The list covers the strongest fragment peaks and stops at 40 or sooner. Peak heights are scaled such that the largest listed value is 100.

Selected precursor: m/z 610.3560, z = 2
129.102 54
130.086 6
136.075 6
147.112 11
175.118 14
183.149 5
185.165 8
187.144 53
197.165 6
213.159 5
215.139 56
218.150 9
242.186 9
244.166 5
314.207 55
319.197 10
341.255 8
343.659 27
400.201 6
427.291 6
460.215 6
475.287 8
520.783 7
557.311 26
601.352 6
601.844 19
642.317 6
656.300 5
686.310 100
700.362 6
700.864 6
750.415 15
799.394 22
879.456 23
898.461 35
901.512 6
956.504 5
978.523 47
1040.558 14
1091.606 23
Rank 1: KLVEFQGVTAK
Reliability: very high, 99%
Elemental formula: C56H94N14O16
Calculated mass: 1218.6972 Da
Share of listed intensity explained: 34%
Cleavages seen: 8 of 10
Species: [Clostridium] asparagiforme
Order not fixed by the main ion series: F5-Q6, G7-V8
Peak annotations: 129.102 is y1-H2O, 978.523 is y9, 1091.606 is y10, 879.456 is y8, 601.844 is precursor-NH3++, 750.415 is y7, 147.112 is y1, 319.197 is y3, 218.150 is y2, 242.186 is b2, 475.287 is y5, 341.255 is b3, 601.352 is precursor-H2O++, 130.086 is y1-NH3, 901.512 is b8

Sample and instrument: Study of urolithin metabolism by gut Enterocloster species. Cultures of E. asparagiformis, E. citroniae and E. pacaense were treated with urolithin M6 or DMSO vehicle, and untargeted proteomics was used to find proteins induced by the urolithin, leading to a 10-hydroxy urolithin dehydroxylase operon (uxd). Recorded for this sample: material: cell lysate; treatment: vehicle (DMSO); time: 4 h. The enzyme used for digestion was trypsin. Instrument | Orbitrap Fusion.